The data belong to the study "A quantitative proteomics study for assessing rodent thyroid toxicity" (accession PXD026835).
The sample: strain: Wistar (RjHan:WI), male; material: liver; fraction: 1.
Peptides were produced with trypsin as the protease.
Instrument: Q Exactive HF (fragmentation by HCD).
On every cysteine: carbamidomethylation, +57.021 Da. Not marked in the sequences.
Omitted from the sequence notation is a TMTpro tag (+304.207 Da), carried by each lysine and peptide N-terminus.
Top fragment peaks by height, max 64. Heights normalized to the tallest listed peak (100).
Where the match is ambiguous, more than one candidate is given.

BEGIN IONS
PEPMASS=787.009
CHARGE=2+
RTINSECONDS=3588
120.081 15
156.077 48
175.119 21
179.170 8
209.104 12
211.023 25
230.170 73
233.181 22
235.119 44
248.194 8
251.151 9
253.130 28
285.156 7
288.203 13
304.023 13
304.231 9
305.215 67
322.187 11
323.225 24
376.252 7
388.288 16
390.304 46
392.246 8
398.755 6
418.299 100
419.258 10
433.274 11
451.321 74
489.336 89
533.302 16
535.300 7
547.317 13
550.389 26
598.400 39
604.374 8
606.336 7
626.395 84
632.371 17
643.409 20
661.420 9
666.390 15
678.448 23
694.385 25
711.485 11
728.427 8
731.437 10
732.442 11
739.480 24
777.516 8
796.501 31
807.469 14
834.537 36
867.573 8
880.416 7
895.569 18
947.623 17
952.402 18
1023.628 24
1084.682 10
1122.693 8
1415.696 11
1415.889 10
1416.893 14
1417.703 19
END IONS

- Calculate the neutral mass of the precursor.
  1572.003 Da; that is (m/z − 1.00728) times 2.

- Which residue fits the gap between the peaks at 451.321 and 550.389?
  The gap comes to 99.068. The residue that fits is valine (V), residue mass 99.068.

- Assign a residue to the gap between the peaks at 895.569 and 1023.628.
  The spacing comes out at 128.059. That corresponds to glutamine (Q), residue mass 128.059.

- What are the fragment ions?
  451.321: y1 | 550.389: y2 | 678.448: y3 | 777.516: y4 | 834.537: y5 | 947.623: y6 | 1084.682: y7 | 418.299: b1 | 489.336: b2 | 626.395: b3 | 739.480: b4 | 796.501: b5 | 398.755: b5++ | 895.569: b6 | 1023.628: b7 | 1122.693: b8 | 661.420: y3-NH3 | 390.304: a1 | 598.400: a3 | 711.485: a4 | 867.573: a6 | 209.104: int AH | 251.151: int HL | 285.156: int GVQ | 322.187: int AHL | 305.215: cleaved tag

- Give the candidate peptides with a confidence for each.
  LAHLGVQVK (very strong)